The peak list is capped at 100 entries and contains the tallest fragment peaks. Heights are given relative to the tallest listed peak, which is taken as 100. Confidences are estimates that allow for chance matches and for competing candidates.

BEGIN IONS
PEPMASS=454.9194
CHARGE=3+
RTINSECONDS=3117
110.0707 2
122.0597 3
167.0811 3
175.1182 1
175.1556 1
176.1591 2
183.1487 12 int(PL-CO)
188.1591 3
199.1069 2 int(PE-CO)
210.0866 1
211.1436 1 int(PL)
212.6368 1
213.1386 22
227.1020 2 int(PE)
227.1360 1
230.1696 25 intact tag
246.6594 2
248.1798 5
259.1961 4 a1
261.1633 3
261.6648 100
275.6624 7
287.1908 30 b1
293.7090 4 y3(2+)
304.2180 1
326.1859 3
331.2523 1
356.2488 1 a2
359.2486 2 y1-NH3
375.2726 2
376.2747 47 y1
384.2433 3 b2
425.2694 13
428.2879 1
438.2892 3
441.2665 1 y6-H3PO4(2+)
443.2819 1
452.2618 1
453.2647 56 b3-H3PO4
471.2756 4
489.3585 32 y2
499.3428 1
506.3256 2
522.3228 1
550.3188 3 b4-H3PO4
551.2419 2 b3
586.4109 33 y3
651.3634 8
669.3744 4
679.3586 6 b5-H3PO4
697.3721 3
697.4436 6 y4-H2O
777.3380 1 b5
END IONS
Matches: {"(+229.16)-GPS(+79.97)PEPLK(+229.16)": "very strong, 99%"}
Intensity explained: 57% | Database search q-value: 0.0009 | Species: Homo sapiens | Precursor neutral mass: 1361.736 Da | Residues whose order the peaks leave open: P4-E5

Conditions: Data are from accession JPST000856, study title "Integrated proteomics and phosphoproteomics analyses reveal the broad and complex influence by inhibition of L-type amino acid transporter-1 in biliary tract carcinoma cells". The sample was prepared from Homo sapiens. Conditions of this sample: strain: KKU-213; material: biliary tract cancer cells; extract: IMAC phosphopeptide enrichment. The sample was digested using trypsin. The mass spectrometer used for acquisition was Q Exactive.